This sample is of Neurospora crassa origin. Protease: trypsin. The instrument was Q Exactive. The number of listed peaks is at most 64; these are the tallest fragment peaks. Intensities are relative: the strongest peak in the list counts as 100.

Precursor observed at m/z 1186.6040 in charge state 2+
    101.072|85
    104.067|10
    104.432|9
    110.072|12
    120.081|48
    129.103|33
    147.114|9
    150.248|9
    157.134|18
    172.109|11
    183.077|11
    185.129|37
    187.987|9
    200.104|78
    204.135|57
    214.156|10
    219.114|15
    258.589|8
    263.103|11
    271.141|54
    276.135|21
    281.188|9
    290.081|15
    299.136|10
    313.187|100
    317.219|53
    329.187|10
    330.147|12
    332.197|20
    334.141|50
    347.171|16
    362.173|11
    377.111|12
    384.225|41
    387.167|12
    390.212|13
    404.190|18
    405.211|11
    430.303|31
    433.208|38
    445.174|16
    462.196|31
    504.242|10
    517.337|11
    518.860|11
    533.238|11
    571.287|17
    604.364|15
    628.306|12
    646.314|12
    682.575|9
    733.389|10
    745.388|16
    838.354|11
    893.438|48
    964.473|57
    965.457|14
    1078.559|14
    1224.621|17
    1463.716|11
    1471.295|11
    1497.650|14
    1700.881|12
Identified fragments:
* 147.114 = y1
* 204.135 = y2
* 317.219 = y3
* 430.303 = y4
* 517.337 = y5
* 604.364 = y6
* 893.438 = y8
* 964.473 = y9
* 1224.621 = y11
* 185.129 = b2
* 313.187 = b3
* 384.225 = b4
* 646.314 = b6
* 745.388 = b7
* 129.103 = y1-18
* 1463.716 = y13-17
* 628.306 = b6-18
* 157.134 = a2
* 172.109 = internal AQ-28
* 200.104 = internal AQ
* 219.114 = internal AF
* 263.103 = internal FD
* 271.141 = internal AQA
* 276.135 = internal FQ
* 290.081 = internal C(cam)E
* 332.197 = internal FLA
* 334.141 = internal AFD
* 347.171 = internal QAF
* 362.173 = internal FDV
* 377.111 = internal C(cam)ES
* 404.190 = internal FQQ
* 433.208 = internal AFDV
* 462.196 = internal QAFD
* 101.072 = immonium Q
* 120.081 = immonium F
ID: IAQAFDVFQQFLAC(cam)ESSLLGK
Match confidence: 0.99
Mods: carbamidomethylation on C14
Elemental formula: C108H166N26O32S
Error: +2.2 ppm
Explained intensity: 78%
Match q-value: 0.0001
Residues whose order the peaks leave open: I1-A2, F5-D6, F8-Q10, F11-L12, C14-E15